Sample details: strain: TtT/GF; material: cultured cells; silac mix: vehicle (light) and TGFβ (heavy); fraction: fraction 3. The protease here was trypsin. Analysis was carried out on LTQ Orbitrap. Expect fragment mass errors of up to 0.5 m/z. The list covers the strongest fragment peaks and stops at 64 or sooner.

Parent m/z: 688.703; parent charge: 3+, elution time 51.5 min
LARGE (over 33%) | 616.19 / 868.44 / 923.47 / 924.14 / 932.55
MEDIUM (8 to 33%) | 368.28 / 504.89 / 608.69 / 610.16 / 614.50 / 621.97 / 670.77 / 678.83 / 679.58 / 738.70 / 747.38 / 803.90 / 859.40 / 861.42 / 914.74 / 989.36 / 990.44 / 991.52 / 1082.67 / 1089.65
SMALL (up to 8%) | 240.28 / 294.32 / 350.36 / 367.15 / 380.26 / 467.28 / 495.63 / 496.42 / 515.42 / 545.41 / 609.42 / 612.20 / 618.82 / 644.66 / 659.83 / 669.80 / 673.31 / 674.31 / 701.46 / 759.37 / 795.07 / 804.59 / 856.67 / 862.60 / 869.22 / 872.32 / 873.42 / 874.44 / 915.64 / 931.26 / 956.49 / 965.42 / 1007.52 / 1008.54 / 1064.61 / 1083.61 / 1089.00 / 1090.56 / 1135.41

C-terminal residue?
Lysine (K)

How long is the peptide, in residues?
Length: 17 residues.

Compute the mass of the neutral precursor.
2063.087 Da, i.e. (m/z − 1.00728) × 3.

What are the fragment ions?
515.42 -> y4, 759.37 -> y6 +DE, 380.26 -> y6++, 874.44 -> y7 +D, 1008.54 -> y8 +K(+6.02), 504.89 -> y8++, 618.82 -> y10++ +LD, 747.38 -> y12++ +QE, 803.90 -> y13++ +I, 868.44 -> y14++ +E, 932.55 -> y15++ +Q, 621.97 -> y15+++, 989.36 -> y16++ +I, 956.49 -> b16++, 859.40 -> y14-H2O++, 616.19 -> y15-H2O+++, 923.47 -> b8-H2O or y15-H2O++

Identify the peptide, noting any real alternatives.
SIQEIQELDK(+6.02)DDESLR(+6.02)K(+6.02) (very high, 99%)

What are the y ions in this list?
y4, y6, y7, y8, y10, y12, y13, y14, y15 and y16.

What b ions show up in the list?
b16.

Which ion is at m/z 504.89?
The peak at m/z 504.89 comes from y8++, that is, the last 8 residues (KDDESLRK), charge 2+.

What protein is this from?
Rho GDP-dissociation inhibitor 1 (Arhgdia, Q99PT1), residues 34 to 50.